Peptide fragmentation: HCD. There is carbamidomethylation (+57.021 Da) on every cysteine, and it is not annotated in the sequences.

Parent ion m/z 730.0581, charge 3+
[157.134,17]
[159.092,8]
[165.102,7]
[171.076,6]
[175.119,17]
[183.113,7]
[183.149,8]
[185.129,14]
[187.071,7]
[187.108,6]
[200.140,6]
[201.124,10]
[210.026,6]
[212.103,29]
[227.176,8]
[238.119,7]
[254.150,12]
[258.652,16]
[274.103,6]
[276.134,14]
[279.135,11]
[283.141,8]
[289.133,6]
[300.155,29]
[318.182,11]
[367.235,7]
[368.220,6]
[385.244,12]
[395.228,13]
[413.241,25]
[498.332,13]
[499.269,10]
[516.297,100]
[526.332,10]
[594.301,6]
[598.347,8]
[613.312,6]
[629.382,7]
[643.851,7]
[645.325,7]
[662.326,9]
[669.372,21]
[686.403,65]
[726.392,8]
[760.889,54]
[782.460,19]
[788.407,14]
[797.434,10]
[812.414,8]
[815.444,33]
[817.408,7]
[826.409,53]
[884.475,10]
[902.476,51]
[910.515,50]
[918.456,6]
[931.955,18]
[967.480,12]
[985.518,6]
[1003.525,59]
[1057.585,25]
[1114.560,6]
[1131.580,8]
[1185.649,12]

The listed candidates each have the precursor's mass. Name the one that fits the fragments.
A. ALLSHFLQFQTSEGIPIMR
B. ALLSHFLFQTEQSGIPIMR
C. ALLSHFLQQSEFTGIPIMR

A.

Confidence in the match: 0.99
Fragment annotation: 516.297 (y4) | 686.403 (y6) | 1003.525 (y9) | 902.476 (y8) | 910.515 (b8) | 815.444 (y7) | 300.155 (internal EGI) | 1057.585 (b9) | 669.372 (b6) | 782.460 (b7) | 157.134 (a2) | 175.119 (y1) | 258.652 (y4++) | 185.129 (b2) | 276.134 (internal QF) | 385.244 (b4) | 1185.649 (b10) | 499.269 (y4-NH3) | 884.475 (y8-H2O) | 797.434 (y7-H2O) | 201.124 (internal LS) | 227.176 (internal LL) | 1131.580 (y10) | 629.382 (y5) | 643.851 (b11++) | 183.113 (internal LS-H2O) | 187.071 (internal EG) | 367.235 (b4-H2O) | 985.518 (y9-H2O) | 1114.560 (y10-NH3) | 289.133 (y2-NH3) | 274.103 (internal SEG)